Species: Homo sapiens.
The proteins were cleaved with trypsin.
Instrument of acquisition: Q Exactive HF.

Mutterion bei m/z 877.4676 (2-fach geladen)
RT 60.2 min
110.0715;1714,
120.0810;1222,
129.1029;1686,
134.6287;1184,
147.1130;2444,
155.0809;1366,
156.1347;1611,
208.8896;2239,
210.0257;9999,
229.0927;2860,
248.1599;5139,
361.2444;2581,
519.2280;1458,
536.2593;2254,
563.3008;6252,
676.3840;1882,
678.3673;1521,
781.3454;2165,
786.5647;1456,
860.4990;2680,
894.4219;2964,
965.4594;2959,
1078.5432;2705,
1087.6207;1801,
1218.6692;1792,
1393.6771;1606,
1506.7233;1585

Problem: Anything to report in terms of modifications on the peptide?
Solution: No modifications to list.

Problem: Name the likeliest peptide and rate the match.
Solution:
* NGGLGHMNIALLSDLTK (0.99)

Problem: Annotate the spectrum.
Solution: 110.0715 imm H | 129.1029 y1-H2O | 147.1130 y1 | 229.0927 b3 | 248.1599 y2 | 361.2444 y3 | 519.2280 b6-NH3 | 536.2593 b6 | 563.3008 y5 | 676.3840 y6 | 678.3673 y12^2 | 781.3454 b8 | 860.4990 y8 | 894.4219 b9 | 965.4594 b10 | 1078.5432 b11 | 1087.6207 y10 | 1218.6692 y11 | 1393.6771 b14

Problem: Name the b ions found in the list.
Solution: b3, b6, b8, b9, b10, b11 and b14.

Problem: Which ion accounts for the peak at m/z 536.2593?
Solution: m/z 536.2593 is assigned as b6, that is, the first 6 residues (NGGLGH), charge 1+.